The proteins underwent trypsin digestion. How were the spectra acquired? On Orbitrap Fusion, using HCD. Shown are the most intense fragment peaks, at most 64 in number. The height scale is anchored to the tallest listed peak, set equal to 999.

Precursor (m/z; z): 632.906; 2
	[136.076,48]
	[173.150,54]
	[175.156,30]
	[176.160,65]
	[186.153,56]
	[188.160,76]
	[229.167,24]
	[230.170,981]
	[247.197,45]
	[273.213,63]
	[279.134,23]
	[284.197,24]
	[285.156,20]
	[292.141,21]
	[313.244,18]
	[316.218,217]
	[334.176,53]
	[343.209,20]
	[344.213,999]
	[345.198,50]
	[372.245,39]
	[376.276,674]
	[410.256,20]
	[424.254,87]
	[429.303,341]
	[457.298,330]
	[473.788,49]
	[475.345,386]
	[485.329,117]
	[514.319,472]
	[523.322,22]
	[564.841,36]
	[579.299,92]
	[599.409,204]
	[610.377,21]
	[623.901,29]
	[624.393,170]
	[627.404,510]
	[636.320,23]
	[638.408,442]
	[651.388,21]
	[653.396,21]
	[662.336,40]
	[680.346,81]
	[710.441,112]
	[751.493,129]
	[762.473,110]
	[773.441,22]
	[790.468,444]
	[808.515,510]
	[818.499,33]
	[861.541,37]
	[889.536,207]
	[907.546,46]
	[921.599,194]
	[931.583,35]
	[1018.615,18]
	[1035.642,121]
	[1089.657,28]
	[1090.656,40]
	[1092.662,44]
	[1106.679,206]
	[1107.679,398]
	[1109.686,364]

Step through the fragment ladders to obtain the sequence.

The neutral mass is 1263.797 Da for the 2+ precursor at m/z 632.906.

y series, C-terminal residue first, counted from water plus a proton (19.018):
y1 376.276: +357.258 = K(+229.16)
y2 475.345: +99.069 = V
y3 638.408: +163.063 = Y
y4 751.493: +113.085 = L/I
y5 808.515: +57.022 = G
y6 921.599: +113.084 = L/I
Final y -> MH+: 343.21 = N with the terminal +229.16

b ladder as read from the N-terminus, with a proton (1.007) as the base:
b1 344.213: +343.206 = N with the terminal +229.16
b2 457.298: +113.085 = L/I
b3 514.319: +57.021 = G
b4 627.404: +113.085 = L/I
b5 790.468: +163.064 = Y
b6 889.536: +99.068 = V
The gap from the last b ion to the whole peptide (MH+, less water) is 357.26, which corresponds to K(+229.16)

So the match is [TMT6plex]-NIGLYVK[TMT6plex], and its mass works out to 1263.796 Da. The ladders do not distinguish L from I.

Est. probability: 99%
Peak annotations: {"y1": 376.276, "y2": 475.345, "y3": 638.408, "y4": 751.493, "y5": 808.515, "y6": 921.599, "b1": 344.213, "b2": 457.298, "b3": 514.319, "b4": 627.404, "b5": 790.468, "b6": 889.536, "b4-NH3": 610.377, "b5-NH3": 773.441, "a1": 316.218, "a2": 429.303, "a4": 599.409, "a5": 762.473, "a6": 861.541, "p-H2O++": 623.901, "p-NH3++": 624.393, "IGL internal": 284.197, "GLY internal": 334.176, "imm Y": 136.076, "intact tag": 230.170}